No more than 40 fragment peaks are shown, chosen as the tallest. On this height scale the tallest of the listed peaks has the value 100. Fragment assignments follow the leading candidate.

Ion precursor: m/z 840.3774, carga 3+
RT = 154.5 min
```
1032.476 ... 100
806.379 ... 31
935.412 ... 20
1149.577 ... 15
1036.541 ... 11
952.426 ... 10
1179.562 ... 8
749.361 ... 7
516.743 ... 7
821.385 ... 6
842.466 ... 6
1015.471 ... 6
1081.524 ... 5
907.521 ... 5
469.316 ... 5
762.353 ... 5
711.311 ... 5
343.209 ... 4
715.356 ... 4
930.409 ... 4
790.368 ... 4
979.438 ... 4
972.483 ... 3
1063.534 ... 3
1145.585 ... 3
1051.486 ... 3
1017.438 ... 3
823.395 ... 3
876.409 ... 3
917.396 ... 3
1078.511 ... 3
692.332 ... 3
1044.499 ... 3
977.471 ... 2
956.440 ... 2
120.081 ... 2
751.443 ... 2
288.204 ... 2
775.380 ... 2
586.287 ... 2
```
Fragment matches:
1032.48 y_10
806.38 y_8
935.41 y_9
952.43 b_8
1179.56 y_11
749.36 y_7
516.74 y_10²⁺
821.39 b_7
343.21 y_3
1051.49 b_9
917.40 y_9-H2O
692.33 y_6
120.08 imm F
Interpretation: INTQYSNMVSDSFPEGGFSDAPR
Estimated probability: 90%
Chemical formula: C108H159N29O39S; Mass error: +1.3 ppm; Cleavages seen: 10 of 22; Source protein: Uncharacterized protein (BN1205_053560, B9PYY9); Residues: 95-117; Precursor neutral mass: 2518.110 Da; Residues the ladder does not order: I1-N7, S10-S12, F18-D20, A21-R23

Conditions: Species listed for the study: Homo sapiens and Toxoplasma gondii RH. Sample conditions: strain: RH AP2XII-1 mAID / AP2XI-2 mAID; material: infected human foreskin fibroblast cells; genotype: AP2XII-1 and AP2XI-2 conditional double knockdown (auxin-inducible degron); treatment: indole-3-acetic acid (AP2 depletion); time: 48 h; medium: DMEM with 10% fetal bovine serum. The digestion used trypsin. Data acquired on Q Exactive HF.